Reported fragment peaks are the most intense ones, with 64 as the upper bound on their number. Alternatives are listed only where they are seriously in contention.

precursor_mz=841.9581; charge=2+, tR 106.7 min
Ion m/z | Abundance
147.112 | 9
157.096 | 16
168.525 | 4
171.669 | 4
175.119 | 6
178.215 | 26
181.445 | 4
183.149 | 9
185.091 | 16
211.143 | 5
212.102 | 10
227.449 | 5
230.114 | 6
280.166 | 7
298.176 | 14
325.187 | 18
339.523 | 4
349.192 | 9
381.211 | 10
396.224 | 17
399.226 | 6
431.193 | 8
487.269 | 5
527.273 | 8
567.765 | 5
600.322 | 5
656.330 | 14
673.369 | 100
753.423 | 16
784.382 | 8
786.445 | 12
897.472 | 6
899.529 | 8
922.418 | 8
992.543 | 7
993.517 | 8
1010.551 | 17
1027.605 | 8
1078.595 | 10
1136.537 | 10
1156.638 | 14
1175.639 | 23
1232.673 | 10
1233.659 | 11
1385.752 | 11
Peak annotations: 147.112 y_1 +K, 349.192 y_3 +AM, 673.369 y_6 +PNL, 786.445 y_7 +I, 899.529 y_8 +L, 1027.605 y_9 +Q, 1156.638 y_10 +E, 1385.752 y_12 +TQ, 185.091 b_2 +SP, 298.176 b_3 +L, 399.226 b_4 +T, 527.273 b_5 +Q, 656.330 b_6 +E, 784.382 b_7 +Q, 897.472 b_8 +L, 1010.551 b_9 +I, 280.166 b_3-H2O, 381.211 b_4-H2O, 992.543 b_9-H2O, 993.517 b_9-NH3, 157.096 a_2, 183.149 int(PL-CO), 211.143 int(PL), 212.102 int(PN), 230.114 int(TQ), 325.187 int(IPN), 396.224 int(PNLA)
Best hit: SPLTQEQLIPNLAMK
Probability correct: 0.99
PTMs: none | Monoisotopic mass: 1681.9073 Da | Precursor error: -3.4 ppm | Matched intensity: 69% | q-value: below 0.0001 | Protein's organism: Homo sapiens | Residues the ladder does not order: S1-P2, P10-L12, A13-M14

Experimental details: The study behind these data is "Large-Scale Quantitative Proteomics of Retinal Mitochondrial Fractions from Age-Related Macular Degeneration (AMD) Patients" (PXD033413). This one is from Homo sapiens. Experimental condition: material: retinal pigment epithelium, organelle-enriched fraction; clinical group: no AMD (Minnesota Grading System stage 1). Proteolysis: trypsin. Spectra were acquired on Orbitrap Fusion Lumos.